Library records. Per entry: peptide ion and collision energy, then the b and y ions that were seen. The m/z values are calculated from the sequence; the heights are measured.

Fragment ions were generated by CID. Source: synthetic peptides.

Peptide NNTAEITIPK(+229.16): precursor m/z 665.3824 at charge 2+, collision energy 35
```
330.14 [1] b3
376.28 [9] y1
473.33 [100] y2
530.22 [2] b5
586.41 [10] y3
643.30 [12] b6
687.46 [17] y4
744.35 [2] b7
800.54 [15] y5
857.44 [2] b8
929.59 [6] y6
1000.62 [7] y7
1101.67 [4] y8
```

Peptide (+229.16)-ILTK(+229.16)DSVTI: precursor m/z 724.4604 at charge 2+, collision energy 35
```
343.25 [17] b1
456.34 [9] b2
457.83 [9] b4^2
515.34 [100] b5^2
557.39 [5] b3
558.86 [53] b6^2
608.39 [54] b7^2
658.91 [60] b8^2
891.53 [6] y6
914.64 [1] b4
992.58 [13] y7
1029.67 [1] b5
1105.67 [21] y8
1116.70 [2] b6
1215.77 [2] b7
```

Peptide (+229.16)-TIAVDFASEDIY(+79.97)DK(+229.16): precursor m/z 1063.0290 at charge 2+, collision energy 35
```
331.22 [6] b1
376.28 [57] y1
444.30 [19] b2
491.30 [6] y2
515.34 [30] b3
589.76 [5] y7^2
614.41 [22] b4
625.28 [3] y8^2
729.43 [100] b5
734.33 [15] y3
756.33 [3] y10^2
805.86 [3] y11^2
841.38 [7] y12^2
847.42 [48] y4
876.50 [24] b6
897.92 [6] y13^2
947.54 [39] b7
962.44 [33] y5
1034.57 [50] b8
1091.49 [7] y6
1163.61 [15] b9
1178.52 [32] y7
1249.56 [21] y8
1278.64 [39] b10
1391.73 [14] b11
1396.62 [68] y9
1511.65 [25] y10
1610.72 [11] y11
1634.76 [4] b12
1681.76 [12] y12
1749.78 [32] b13
1794.84 [4] y13
```

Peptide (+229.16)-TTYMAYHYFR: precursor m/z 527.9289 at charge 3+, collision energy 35
```
175.12 [9] y1
311.66 [56] y4^2
322.19 [18] y2
331.22 [1] b1
393.19 [30] y5^2
428.71 [40] y6^2
432.27 [20] b2
485.25 [97] y3
494.23 [17] y7^2
549.27 [30] b7^2
575.76 [7] y8^2
595.33 [60] b3
622.31 [100] y4
626.28 [42] y9^2
630.80 [20] b8^2
704.33 [7] b9^2
726.37 [50] b4
785.37 [35] y5
797.41 [65] b5
856.41 [23] y6
960.47 [32] b6
987.45 [4] y7
```

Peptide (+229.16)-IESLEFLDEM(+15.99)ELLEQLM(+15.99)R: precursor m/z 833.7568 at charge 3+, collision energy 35
```
322.15 [17] y2
343.25 [8] b1
435.24 [20] y3
472.30 [6] b2
524.28 [6] y8^2
559.33 [3] b3
563.30 [54] y4
597.80 [5] y9^2
662.32 [9] y10^2
672.41 [12] b4
692.34 [66] y5
719.83 [12] y11^2
776.37 [14] y12^2
801.46 [83] b5
805.42 [100] y6
849.91 [9] y13^2
914.43 [5] y14^2
918.51 [14] y7
948.52 [25] b6
970.97 [6] y15^2
1014.49 [5] y16^2
1047.55 [8] y8
1061.61 [45] b7
1079.01 [11] y17^2
1176.64 [17] b8
1194.59 [5] y9
1305.68 [12] b9
1323.63 [6] y10
1438.66 [5] y11
1452.71 [3] b10
1581.76 [3] b11
1694.84 [6] b12
1936.97 [2] b14
```

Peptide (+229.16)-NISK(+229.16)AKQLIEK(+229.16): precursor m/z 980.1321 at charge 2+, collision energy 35
```
376.28 [39] y1
505.32 [37] y2
529.84 [5] y7^2
614.89 [37] b7^2
618.40 [32] y3
671.43 [30] b8^2
727.98 [8] b9^2
731.49 [23] y4
792.50 [13] b10^2
901.59 [100] b4
1058.68 [27] y7
1228.78 [26] b7
1341.86 [37] b8
1454.95 [33] b9
1583.99 [34] b10
```

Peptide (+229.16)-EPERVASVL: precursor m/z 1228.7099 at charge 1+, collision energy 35
```
359.21 [3] b1
585.31 [4] b3
644.41 [22] y6
741.41 [9] b4
840.48 [4] b5
870.50 [100] y8
911.51 [3] b6
998.55 [6] b7
1097.62 [22] b8
```

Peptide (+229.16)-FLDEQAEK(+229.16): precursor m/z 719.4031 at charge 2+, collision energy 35
```
376.28 [25] y1
377.24 [25] b1
490.32 [17] b2
505.32 [12] y2
576.36 [17] y3
605.35 [100] b3
704.41 [21] y4
734.39 [17] b4
833.46 [71] y5
862.45 [12] b5
933.49 [8] b6
948.48 [25] y6
1061.57 [21] y7
1062.53 [33] b7
```